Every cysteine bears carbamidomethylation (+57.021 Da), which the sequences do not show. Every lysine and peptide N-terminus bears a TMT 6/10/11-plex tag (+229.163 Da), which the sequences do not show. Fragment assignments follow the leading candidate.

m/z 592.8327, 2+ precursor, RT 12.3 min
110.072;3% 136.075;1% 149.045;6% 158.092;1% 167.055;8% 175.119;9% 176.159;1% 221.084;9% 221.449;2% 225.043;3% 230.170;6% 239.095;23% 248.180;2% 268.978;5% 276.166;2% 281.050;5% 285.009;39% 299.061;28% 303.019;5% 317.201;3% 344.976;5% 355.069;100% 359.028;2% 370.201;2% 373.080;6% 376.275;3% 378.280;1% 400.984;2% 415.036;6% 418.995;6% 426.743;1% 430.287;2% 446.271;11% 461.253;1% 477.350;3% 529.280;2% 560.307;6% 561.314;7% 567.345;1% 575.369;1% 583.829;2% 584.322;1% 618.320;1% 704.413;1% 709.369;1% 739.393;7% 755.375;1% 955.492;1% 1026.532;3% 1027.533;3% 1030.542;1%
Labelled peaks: y1 175.119 | y4 446.271 | y6 618.320 | y7 755.375 | b1 317.201 | b2 430.287 | b3 567.345 | b5 739.393 | b5^2 370.201 | b6^2 426.743 | y1-17 158.092 | b7-18^2 461.253 | precursor-18^2 583.829 | precursor-17^2 584.322 | imm. H 110.072 | tag ion 230.170
Peptide: SLHGDISAR (0.90)
Modified residues: only the fixed ones | Precursor mass error: -0.3 ppm | Bonds covered: 6 of 8 | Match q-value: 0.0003 | Measured neutral mass: 1183.651 Da

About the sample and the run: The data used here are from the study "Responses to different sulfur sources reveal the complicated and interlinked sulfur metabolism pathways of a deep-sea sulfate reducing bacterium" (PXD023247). Material from Oceanidesulfovibrio marinus was analysed. Recorded for this sample: run type: fraction series; strain: CS1; material: cells. The enzyme used for digestion was trypsin. Instrument: Q Exactive Plus, HCD.